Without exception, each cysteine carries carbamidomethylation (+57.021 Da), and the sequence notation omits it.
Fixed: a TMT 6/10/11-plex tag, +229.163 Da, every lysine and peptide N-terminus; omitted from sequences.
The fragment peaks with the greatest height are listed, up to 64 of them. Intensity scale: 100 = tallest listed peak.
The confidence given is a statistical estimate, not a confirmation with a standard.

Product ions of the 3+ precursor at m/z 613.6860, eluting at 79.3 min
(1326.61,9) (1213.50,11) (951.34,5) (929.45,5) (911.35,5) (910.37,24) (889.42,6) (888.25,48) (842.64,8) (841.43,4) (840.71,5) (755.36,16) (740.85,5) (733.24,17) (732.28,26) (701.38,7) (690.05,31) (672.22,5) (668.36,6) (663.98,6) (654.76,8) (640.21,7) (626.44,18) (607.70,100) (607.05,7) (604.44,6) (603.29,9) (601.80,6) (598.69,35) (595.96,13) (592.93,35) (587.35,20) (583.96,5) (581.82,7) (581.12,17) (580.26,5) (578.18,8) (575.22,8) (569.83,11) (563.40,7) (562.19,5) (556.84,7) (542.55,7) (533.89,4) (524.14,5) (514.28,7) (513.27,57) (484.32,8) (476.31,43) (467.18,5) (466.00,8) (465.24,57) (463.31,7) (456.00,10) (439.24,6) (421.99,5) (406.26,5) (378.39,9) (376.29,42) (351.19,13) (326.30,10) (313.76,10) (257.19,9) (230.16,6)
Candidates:
1. EIMSPTPVELHK: 0.99
PTMs: only the fixed ones
Elemental formula: C77[13C]8H141N17[15N]2O23S
Calculated mass: 1838.0378 Da
Precursor error: -0.9 ppm
Explained intensity: 40%
Backbone bonds with an ion: 8 of 11
Species: Mus musculus
Observed mass: 1838.036 Da
Peak identities: {"y(2) 2+": 257.19, "y(3) 2+": 313.76, "y(1)": 376.29, "y(4) 2+ or y(8)-NH3 3+": 378.39, "y(6) 2+": 476.31, "b(7)-H2O 2+": 484.32, "y(2)": 513.27, "y(2) 13C": 514.28, "b(8)-H2O 2+": 533.89, "y(8) 2+ or a(3)": 575.22, "b(3)": 603.29, "y(3)": 626.44, "b(10)-H2O 2+": 654.76, "b(10) 2+": 663.98, "b(4)-H2O": 672.22, "b(4)": 690.05, "y(11) 2+": 740.85, "y(4)": 755.36, "b(6)": 888.25, "b(6) 13C": 889.42, "y(6)": 951.34, "b(9)": 1213.50, "b(10)": 1326.61}

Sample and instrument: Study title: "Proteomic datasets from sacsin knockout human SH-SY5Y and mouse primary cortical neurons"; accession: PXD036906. Taxon: Mus musculus. Digested with trypsin. Fragmentation type: CID. Low-resolution MS/MS; allow 0.5 m/z on fragment masses.